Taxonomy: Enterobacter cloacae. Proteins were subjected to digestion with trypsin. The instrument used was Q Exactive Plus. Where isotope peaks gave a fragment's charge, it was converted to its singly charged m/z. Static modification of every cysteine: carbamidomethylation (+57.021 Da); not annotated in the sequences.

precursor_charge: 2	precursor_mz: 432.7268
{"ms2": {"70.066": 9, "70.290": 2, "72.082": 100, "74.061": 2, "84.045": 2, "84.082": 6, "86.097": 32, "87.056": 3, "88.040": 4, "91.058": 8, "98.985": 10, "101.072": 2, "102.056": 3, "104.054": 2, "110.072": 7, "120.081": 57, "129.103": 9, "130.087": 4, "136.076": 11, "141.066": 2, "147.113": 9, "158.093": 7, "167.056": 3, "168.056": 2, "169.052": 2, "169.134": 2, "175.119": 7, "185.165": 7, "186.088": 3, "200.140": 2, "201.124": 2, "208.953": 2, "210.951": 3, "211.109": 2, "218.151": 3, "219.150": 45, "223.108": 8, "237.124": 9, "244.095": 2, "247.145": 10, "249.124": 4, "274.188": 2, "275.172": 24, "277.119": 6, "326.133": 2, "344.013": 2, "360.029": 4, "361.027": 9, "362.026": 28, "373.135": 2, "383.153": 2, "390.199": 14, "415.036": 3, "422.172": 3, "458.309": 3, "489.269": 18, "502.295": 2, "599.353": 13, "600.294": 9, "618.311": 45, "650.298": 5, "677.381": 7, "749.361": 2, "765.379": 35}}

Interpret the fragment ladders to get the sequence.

In neutral form, the 2+ precursor at m/z 432.7268 has a mass of 863.439 Da.

y-ion series, C-terminus onward, starting at 19.018 (water plus a proton):
y1 147.113: +128.095 = K
y2 218.151: +71.038 = A
y3 275.172: +57.021 = G
y4 390.199: +115.027 = D
y5 489.269: +99.070 = V
y6 618.311: +129.042 = E
y7 765.379: +147.068 = F
Delta mass, final y ion to intact peptide (MH+): 99.07 = V

The peptide that matches is VFEVDGAK, with a calculated mass of 863.439 Da.

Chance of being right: 99%
Fragment matches: y1 at 147.11 | y2 at 218.15 | y3 at 275.17 | y4 at 390.20 | y5 at 489.27 | y6 at 618.31 | y7 at 765.38 | b2 at 247.15 | y1-H2O at 129.10 | y1-NH3 at 130.09 | y2-H2O at 200.14 | y2-NH3 at 201.12 | a2 at 219.15 | int. DGA at 244.10 | int. FE-CO at 249.12 | int. FE at 277.12 | imm V at 72.08 | imm E-H2O at 84.05 | imm K-NH3 at 84.08 | imm D at 88.04 | imm E at 102.06 | imm F at 120.08